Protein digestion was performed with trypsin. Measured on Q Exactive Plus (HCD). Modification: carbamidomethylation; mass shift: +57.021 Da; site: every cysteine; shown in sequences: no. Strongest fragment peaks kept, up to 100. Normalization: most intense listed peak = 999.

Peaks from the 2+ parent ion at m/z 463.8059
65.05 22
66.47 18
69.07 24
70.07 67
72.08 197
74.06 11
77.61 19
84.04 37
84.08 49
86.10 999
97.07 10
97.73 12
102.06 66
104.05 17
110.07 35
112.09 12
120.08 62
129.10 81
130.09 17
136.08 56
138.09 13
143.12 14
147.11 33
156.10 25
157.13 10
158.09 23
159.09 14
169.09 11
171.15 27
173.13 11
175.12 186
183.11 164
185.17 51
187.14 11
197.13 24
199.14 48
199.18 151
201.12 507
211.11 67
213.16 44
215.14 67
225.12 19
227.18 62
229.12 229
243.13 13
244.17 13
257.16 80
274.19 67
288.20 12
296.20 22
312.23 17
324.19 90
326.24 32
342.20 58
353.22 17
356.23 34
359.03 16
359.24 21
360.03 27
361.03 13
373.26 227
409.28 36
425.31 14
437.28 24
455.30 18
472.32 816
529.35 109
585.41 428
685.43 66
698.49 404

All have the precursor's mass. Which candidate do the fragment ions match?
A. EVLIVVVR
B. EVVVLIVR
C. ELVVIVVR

A fits best. Matching b and y ions: 8 for A, 4 for B and 6 for C.

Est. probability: 0.99
Assignments: 175.12 -> y1; 274.19 -> y2; 373.26 -> y3; 472.32 -> y4; 585.41 -> y5; 698.49 -> y6; 229.12 -> b2; 342.20 -> b3; 158.09 -> y1-NH3; 257.16 -> y2-NH3; 356.23 -> y3-NH3; 211.11 -> b2-H2O; 324.19 -> b3-H2O; 437.28 -> b4-H2O; 102.06 -> a1; 201.12 -> a2; 455.30 -> p-NH3++; 171.15 -> int VV-CO; 185.17 -> int VL-CO; 199.14 -> int VV; 199.18 -> int LI-CO; 213.16 -> int VL; 227.18 -> int LI; 312.23 -> int IVV; 326.24 -> int VLI; 425.31 -> int VLIV; 72.08 -> immonium V; 84.04 -> immonium E-H2O; 86.10 -> immonium L/I; 112.09 -> immonium R-NH3